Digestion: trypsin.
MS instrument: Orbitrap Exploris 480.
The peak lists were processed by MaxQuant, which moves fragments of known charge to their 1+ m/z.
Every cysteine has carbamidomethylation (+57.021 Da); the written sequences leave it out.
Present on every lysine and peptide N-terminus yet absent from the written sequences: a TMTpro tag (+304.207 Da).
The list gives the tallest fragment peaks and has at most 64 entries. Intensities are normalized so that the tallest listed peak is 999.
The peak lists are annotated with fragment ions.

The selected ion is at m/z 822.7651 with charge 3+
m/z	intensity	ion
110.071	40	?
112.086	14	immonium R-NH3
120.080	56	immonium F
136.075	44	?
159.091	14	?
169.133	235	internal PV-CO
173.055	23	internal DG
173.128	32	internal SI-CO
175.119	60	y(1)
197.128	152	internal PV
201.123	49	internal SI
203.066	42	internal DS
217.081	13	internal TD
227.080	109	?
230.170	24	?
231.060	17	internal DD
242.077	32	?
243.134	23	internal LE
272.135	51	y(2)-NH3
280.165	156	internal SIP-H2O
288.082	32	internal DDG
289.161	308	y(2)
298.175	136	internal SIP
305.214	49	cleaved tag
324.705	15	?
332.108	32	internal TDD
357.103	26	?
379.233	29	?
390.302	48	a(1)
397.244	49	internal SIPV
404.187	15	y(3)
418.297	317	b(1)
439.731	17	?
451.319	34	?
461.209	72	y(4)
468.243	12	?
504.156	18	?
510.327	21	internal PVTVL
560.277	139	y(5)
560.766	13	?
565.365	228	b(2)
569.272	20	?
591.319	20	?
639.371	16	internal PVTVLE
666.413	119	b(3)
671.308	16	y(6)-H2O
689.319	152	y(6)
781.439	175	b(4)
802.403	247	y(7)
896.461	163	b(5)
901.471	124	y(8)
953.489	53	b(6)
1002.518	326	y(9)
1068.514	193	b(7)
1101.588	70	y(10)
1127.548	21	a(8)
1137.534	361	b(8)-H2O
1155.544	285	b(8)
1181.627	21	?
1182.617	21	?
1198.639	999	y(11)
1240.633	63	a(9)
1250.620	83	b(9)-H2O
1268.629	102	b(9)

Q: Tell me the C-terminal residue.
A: It is arginine (R).

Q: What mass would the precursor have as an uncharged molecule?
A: 2465.273 Da, obtained as 3 × (m/z − 1.00728).

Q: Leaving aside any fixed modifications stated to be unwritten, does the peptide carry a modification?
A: No, none to report.

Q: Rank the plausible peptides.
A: {"IFTDDGDSIPVTVLEVGDNR": 0.99}

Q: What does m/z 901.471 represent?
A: The annotation at m/z 901.471 is y(8), which stands for the last 8 residues (VLEVGDNR), charge 1+.

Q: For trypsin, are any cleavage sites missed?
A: It has none.

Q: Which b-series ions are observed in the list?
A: b1, b2, b3, b4, b5, b6, b7, b8 and b9.

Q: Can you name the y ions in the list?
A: y1, y2, y3, y4, y5, y6, y7, y8, y9, y10 and y11.